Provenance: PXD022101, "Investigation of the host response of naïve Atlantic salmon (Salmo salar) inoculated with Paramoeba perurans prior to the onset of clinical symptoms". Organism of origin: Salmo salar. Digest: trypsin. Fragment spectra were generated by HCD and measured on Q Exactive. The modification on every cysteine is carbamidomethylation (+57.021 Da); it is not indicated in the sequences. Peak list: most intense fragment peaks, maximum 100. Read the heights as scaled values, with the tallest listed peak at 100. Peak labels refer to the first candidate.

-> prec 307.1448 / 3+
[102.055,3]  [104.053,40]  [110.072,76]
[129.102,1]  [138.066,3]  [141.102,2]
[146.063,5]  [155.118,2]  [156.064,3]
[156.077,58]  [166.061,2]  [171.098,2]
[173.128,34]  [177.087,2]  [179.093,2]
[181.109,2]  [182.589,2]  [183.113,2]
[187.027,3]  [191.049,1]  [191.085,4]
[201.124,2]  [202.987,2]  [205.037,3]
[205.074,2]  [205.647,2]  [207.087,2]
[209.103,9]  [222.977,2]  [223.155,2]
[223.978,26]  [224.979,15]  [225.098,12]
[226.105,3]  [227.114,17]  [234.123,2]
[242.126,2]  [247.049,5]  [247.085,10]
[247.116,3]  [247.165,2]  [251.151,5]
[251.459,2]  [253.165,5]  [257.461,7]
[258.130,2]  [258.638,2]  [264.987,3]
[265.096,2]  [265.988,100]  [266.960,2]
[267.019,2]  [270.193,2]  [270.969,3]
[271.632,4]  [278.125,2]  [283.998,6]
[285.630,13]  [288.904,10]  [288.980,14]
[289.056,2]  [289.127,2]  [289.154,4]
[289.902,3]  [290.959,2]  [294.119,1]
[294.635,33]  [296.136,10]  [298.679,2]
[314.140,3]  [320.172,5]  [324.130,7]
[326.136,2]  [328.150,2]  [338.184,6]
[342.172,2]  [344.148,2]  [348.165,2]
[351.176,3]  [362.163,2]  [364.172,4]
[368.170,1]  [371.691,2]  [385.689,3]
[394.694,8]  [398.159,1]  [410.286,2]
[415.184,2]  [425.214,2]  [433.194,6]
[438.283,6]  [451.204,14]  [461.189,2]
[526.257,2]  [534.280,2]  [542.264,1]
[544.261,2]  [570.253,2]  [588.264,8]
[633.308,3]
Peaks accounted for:
ion	m/z
Imm-M	104.053
Imm-H	110.072
y1-H2O	138.066
y1	156.077
int(SL-CO)	173.128
y3++	182.589
int(SL-H2O)	183.113
a2	191.085
int(SL)	201.124
int(HS-H2O)	207.087
y2-H2O	209.103
int(LH-CO)	223.155
int(HS)	225.098
y4++	226.105
y2	227.114
int(LH)	251.151
int(SHA-H2O)	278.125
y5-H2O++	285.630
y5++	294.635
int(SHA)	296.136
int(SLH-H2O)	320.172
int(SLH)	338.184
y6-H2O++	342.172
y6++	351.176
y3	364.172
y7-H2O++	385.689
y7++	394.694
int(SLHS)	425.214
y4-H2O	433.194
y4	451.204
y5-H2O	570.253
y5	588.264
Best candidate: MSLHSHAH
Certainty: firm
Other candidates: none in contention
Share of listed intensity explained: 54%; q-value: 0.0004; Observed mass: 918.413 Da; Termini: one end was not made by the enzyme